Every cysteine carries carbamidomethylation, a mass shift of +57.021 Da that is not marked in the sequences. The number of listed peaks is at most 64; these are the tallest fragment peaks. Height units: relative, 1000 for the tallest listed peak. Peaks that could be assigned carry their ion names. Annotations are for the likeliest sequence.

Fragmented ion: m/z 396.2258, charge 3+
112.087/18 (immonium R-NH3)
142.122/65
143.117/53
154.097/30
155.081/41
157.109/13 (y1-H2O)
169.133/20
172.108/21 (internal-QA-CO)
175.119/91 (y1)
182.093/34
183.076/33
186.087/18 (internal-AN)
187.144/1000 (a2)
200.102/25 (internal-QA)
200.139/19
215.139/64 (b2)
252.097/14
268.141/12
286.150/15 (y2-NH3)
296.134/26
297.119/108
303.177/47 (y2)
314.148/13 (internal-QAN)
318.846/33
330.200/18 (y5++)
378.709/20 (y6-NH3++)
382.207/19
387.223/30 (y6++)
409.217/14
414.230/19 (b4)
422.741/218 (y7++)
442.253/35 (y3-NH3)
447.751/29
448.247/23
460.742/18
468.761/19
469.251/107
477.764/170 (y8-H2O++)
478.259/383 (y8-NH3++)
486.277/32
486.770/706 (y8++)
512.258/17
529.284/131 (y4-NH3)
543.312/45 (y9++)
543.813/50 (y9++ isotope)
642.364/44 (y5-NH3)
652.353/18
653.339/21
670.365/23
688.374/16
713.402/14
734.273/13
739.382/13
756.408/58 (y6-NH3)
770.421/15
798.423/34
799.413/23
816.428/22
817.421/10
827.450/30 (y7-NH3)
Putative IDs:
1) TIQANLSRQR 0.99
Molecular formula: C48H87N19O16; Theoretical neutral mass: 1185.6578 Da; Share of listed intensity explained: 77%; Source protein: Peroxisomal sarcosine oxidase (PIPOX, Q9P0Z9); Precursor neutral mass: 1185.656 Da

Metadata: In terms of species, the sample is from Homo sapiens. Enzyme: trypsin. Acquired with HCD fragmentation.